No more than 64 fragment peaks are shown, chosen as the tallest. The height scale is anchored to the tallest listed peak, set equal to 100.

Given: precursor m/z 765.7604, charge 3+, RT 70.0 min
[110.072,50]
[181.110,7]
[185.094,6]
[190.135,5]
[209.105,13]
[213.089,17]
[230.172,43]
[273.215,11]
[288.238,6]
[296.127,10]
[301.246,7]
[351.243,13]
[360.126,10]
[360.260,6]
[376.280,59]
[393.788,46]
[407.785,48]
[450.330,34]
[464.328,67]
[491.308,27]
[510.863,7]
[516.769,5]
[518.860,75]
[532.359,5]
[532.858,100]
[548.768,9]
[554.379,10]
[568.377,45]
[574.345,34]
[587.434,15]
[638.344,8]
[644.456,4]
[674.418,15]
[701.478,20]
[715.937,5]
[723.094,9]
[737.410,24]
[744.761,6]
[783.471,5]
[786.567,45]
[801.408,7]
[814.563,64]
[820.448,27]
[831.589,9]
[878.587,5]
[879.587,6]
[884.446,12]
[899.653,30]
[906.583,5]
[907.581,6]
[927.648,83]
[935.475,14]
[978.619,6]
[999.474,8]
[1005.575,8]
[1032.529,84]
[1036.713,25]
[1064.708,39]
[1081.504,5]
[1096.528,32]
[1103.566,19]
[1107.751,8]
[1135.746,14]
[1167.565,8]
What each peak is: 110.072 imm(H), 181.110 internal-HA-28, 185.094 internal-PD-28, 209.105 internal-HA, 213.089 internal-PD, 230.172 intact tag, 351.243 b3(2+), 360.126 internal-PDM(ox), 376.280 y1, 407.785 b4(2+), 464.328 b5(2+), 491.308 y2, 532.858 b6(2+), 568.377 b7(2+), 574.345 y3-64, 587.434 b1, 638.344 y3, 644.456 b2, 674.418 b9(2+), 701.478 b3, 737.410 y4-64, 786.567 a4, 801.408 y4, 814.563 b4, 884.446 y5-64, 899.653 a5, 927.648 b5, 999.474 y6-64, 1036.713 a6, 1064.708 b6, 1096.528 y7-64, 1107.751 a7, 1135.746 b7, 1167.565 y8-64
Best hit: (tmt)-K(tmt)GGLLHAPDM(ox)YM(ox)DK(tmt)
Conf.: high, 99%
PTMs: a TMT 6/10/11-plex tag on the N-terminus, a TMT 6/10/11-plex tag on K1, oxidation on M10, oxidation on M12 and a TMT 6/10/11-plex tag on K14 | Molecular formula: C93[13C]12H170N21[15N]3O28S2 | Theoretical neutral mass: 2294.2371 Da | Precursor error: +9.7 ppm | Backbone bonds with an ion: 12 of 13 | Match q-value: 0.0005 | Species: Desulfitobacterium hafniense | Measured neutral mass: 2294.259 Da | Order not shown by the fragments: P8-D9

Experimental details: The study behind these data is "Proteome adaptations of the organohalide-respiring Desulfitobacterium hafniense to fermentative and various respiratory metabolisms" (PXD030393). Species sampled: Desulfitobacterium hafniense DCB-2. Recorded for this sample: strain: DCB-2; material: cells; extract: OFF-Gel peptide fraction; fraction: 09. Protease: trypsin. Note that the data were acquired on Orbitrap Fusion Lumos with HCD fragmentation.